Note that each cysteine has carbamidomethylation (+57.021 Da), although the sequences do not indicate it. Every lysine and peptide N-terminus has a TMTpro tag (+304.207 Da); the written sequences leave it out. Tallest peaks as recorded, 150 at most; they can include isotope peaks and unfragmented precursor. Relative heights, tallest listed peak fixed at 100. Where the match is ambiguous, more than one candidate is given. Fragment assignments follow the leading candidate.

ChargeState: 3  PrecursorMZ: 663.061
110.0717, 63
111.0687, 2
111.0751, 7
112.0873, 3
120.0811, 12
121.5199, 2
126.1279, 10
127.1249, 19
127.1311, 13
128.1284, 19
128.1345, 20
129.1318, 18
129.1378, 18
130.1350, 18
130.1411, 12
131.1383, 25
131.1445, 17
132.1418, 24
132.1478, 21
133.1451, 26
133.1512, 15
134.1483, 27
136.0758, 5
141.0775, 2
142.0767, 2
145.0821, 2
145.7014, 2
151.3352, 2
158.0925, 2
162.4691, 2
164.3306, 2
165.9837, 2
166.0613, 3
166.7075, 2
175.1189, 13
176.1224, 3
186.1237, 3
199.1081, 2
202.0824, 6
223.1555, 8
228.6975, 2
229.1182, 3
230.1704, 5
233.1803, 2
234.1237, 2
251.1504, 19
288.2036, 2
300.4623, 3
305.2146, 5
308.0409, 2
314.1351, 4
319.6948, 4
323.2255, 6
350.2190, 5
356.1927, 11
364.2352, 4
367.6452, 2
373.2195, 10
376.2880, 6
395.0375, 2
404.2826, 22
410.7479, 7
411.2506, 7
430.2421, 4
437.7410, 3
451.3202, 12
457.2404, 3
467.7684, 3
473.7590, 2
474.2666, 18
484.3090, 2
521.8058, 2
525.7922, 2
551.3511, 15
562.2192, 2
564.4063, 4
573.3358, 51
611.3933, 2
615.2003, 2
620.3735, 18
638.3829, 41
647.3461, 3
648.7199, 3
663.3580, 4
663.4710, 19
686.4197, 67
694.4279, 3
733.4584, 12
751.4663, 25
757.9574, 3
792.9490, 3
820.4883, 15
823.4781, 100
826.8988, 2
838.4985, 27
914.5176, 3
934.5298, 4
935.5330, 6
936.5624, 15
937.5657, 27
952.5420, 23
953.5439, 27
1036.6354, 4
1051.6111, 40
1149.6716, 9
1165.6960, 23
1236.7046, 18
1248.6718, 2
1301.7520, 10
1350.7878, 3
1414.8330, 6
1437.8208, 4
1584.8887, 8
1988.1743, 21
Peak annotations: y1 +R = 175.1189, y3 +PT = 373.2195, y4 +T = 474.2666, y5 +V = 573.3358, y6 +L = 686.4197, y7 +H = 823.4781, y8 +L = 936.5624, y10 +NV = 1149.6716, y11 +S = 1236.7046, b1 +V = 404.2826, b2 +F = 551.3511, b3 +S = 638.3829, b4 +I = 751.4663, b5 +S = 838.4985, b6 +N = 952.5420, b7 +V = 1051.6111, b9 +LH = 1301.7520, b10 +L = 1414.8330, y1-NH3 = 158.0925, y3-NH3 = 356.1927, y4-NH3 = 457.2404, b3-H2O = 620.3735, b4-H2O = 733.4584, b5-H2O = 820.4883, b6-H2O = 934.5298, a1 = 376.2880, int(TP) = 199.1081, int(SN) = 202.0824, int(LH-CO) = 223.1555, int(LH) = 251.1504, int(VLH) = 350.2190, int(LHL) = 364.2352, imm H = 110.0717, imm R-NH3 = 112.0873, imm F = 120.0811, intact tag = 305.2146, reporter ion = 126.1279, reporter ion = 127.1249, reporter ion = 127.1311, reporter ion = 128.1284, reporter ion = 128.1345, reporter ion = 129.1318, reporter ion = 129.1378, reporter ion = 130.1350, reporter ion = 130.1411, reporter ion = 131.1383, reporter ion = 131.1445, reporter ion = 132.1418, reporter ion = 132.1478, reporter ion = 133.1451, reporter ion = 133.1512, reporter ion = 134.1483, imm H iso1 = 111.0751, y1 iso1 = 176.1224, b6 iso1 = 953.5439
Top candidate: VFSISNVLHLVTPTR (near certain)
PTMs: only the fixed ones | Chemical formula: C85[13C]7H152N22[15N]2O24 | Calculated mass: 1986.1587 Da | Backbone bonds with an ion: 13 of 14 | Protein: Apolipoprotein B-100 (APOB, A0A9F3QUS3) | Location: 916-930

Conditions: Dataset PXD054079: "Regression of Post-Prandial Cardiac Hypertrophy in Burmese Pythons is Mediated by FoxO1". The sample material stems from Python bivittatus. Proteins were cut into peptides with trypsin. MS used: Q Exactive HF-X. The peak lists were processed by MaxQuant, which moves fragments of known charge to their 1+ m/z.